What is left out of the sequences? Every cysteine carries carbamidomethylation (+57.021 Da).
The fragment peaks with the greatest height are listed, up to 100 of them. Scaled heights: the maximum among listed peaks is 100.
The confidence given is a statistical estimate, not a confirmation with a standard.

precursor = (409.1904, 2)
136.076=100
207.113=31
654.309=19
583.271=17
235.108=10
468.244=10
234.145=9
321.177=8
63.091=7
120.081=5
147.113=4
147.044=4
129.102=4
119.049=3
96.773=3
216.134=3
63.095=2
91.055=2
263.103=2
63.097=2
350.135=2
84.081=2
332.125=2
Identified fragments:
  147.113 y1 +K
  234.145 y2 +S
  321.177 y3 +S
  468.244 y4 +F
  583.271 y5 +D
  654.309 y6 +A
  235.108 b2 +YA
  350.135 b3 +D
  129.102 y1-H2O
  216.134 y2-H2O
  332.125 b3-H2O
  207.113 a2
  263.103 DF internal
  84.081 imm K-NH3
  120.081 imm F
  136.076 imm Y
Match: YADFSSK
P(correct): 0.99
Modifications: none
Chemical formula: C37H52N8O13
Calculated monoisotopic mass: 816.3654 Da
Precursor error: +1.1 ppm
Matched intensity: 90%
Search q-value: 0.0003
Measured neutral mass: 816.366 Da
Order not shown by the fragments: none

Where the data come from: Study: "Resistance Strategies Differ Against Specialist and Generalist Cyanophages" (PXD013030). Digestion protease: trypsin. These are HCD spectra acquired on Q Exactive.